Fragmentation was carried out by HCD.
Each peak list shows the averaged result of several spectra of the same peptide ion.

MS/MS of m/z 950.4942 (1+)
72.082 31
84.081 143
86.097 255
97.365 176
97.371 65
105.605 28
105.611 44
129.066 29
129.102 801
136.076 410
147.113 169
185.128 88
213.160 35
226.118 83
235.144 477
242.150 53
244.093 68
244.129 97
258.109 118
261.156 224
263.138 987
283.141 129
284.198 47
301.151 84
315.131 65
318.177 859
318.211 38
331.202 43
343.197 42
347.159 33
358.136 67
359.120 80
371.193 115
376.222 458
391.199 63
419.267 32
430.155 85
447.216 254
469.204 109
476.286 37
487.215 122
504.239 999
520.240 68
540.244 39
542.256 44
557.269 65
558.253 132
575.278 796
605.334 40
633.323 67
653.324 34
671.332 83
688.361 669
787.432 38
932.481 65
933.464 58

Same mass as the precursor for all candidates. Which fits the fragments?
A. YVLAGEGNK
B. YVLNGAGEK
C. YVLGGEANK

Candidate A: YVLAGEGNK. How many b and y ions match? 11 for A, 6 for B and 7 for C.

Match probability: 99%
Annotation: {"72.082": "immonium V", "84.081": "immonium K-NH3", "86.097": "immonium L/I", "129.066": "internal AG", "129.102": "y_1-H2O", "136.076": "immonium Y", "147.113": "y_1", "185.128": "internal LA", "213.160": "internal VL", "235.144": "a_2", "242.150": "internal LAG", "244.093": "internal GEG", "258.109": "internal AGE", "261.156": "y_2", "263.138": "b_2", "284.198": "internal VLA", "315.131": "internal AGEG", "318.177": "y_3", "358.136": "internal GEGN", "371.193": "internal LAGE", "376.222": "b_3", "447.216": "y_4", "487.215": "y_5-NH3", "504.239": "y_5", "557.269": "y_6-H2O", "558.253": "y_6-NH3", "575.278": "y_6", "605.334": "a_6", "633.323": "b_6", "671.332": "y_7-NH3", "688.361": "y_7", "787.432": "y_8", "932.481": "precursor-H2O", "933.464": "precursor-NH3"}